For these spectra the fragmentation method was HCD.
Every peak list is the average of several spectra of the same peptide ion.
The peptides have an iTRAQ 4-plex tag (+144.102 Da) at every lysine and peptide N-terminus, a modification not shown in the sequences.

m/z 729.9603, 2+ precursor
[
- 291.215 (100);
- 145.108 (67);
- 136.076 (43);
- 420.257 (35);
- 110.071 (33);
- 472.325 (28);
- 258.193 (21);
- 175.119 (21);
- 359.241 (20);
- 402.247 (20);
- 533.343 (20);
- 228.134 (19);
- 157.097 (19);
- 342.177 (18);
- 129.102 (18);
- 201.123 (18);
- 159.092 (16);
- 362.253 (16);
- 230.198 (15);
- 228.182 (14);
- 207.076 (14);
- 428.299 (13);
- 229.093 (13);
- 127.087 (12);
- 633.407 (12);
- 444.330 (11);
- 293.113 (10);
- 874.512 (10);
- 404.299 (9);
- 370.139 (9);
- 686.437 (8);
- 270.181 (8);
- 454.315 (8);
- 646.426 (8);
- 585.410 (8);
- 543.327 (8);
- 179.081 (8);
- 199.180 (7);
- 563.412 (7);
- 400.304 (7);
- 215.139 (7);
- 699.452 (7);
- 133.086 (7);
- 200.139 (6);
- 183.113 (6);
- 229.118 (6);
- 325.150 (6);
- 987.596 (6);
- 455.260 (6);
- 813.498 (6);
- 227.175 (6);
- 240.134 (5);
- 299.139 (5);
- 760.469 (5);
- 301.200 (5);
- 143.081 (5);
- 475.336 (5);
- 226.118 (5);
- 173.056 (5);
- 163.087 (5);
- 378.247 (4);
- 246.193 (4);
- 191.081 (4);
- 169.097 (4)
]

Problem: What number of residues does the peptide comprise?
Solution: Peptide length = 10 residues.

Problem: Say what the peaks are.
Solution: 291.22 [y1]; 145.11 [tag ion]; 420.26 [y2]; 472.33 [b3]; 258.19 [b1]; 359.24 [b2]; 402.25 [y2-H2O]; 533.34 [y3]; 342.18 [internal-LNN]; 230.20 [a1]; 444.33 [a3]; 874.51 [y6]; 454.32 [b3-H2O]; 646.43 [y4]; 585.41 [b4]; 699.45 [b5]; 987.60 [y7]; 455.26 [internal-LLNN]; 813.50 [b6]; 760.47 [y5]

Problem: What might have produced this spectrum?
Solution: ITLLNNLIEK
Match probability: 99%

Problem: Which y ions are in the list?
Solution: y1, y2, y3, y4, y5, y6 and y7.